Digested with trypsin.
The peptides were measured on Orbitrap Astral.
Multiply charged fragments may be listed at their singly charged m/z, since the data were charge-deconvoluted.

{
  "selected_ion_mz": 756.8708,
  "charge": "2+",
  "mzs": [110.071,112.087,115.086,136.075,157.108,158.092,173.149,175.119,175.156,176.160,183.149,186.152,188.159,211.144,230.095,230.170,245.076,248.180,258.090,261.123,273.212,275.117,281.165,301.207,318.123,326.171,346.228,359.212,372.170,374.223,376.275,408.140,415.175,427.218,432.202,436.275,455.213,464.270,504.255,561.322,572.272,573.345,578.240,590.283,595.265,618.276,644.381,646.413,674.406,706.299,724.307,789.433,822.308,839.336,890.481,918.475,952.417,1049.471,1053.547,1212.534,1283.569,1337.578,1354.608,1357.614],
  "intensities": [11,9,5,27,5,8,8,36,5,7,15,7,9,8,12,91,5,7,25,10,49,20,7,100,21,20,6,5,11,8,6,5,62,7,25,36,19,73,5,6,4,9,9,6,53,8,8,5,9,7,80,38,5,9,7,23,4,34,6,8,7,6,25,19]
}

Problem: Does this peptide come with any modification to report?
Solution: Yes. Mods: a TMT 6/10/11-plex tag on the N-terminus, deamidation on Q6 and carbamidomethylation on C9.

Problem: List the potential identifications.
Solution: [+229.1629]-AYPIDQ[+0.9840]YPC[+57.0215]R
Assignment confidence: very strong, 99%

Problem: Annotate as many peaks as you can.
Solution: 112.087 -> immonium R-NH3 | 136.075 -> immonium Y | 157.108 -> y1-H2O | 158.092 -> y1-NH3 | 175.119 -> y1 | 183.149 -> internal PI-CO | 211.144 -> internal PI | 230.095 -> internal PC[+57.0215]-CO | 230.170 -> intact tag | 245.076 -> internal DQ[+0.9840] | 258.090 -> internal PC[+57.0215] | 261.123 -> internal YP | 273.212 -> a1 | 301.207 -> b1 | 318.123 -> y2-NH3 | 326.171 -> internal PID | 408.140 -> internal DQ[+0.9840]Y | 415.175 -> y3-NH3 | 432.202 -> y3 | 436.275 -> a2 | 455.213 -> internal PIDQ[+0.9840] | 464.270 -> b2 | 561.322 -> b3 | 578.240 -> y4-NH3 | 595.265 -> y4 | 618.276 -> internal PIDQ[+0.9840]Y | 646.413 -> a4 | 674.406 -> b4 | 724.307 -> y5 | 789.433 -> b5 | 822.308 -> y6-NH3 | 839.336 -> y6 | 890.481 -> a6 | 918.475 -> b6 | 952.417 -> y7 | 1049.471 -> y8 | 1212.534 -> y9

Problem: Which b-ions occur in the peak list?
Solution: b1, b2, b3, b4, b5 and b6.

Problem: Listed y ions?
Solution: y1, y3, y4, y5, y6, y7, y8 and y9.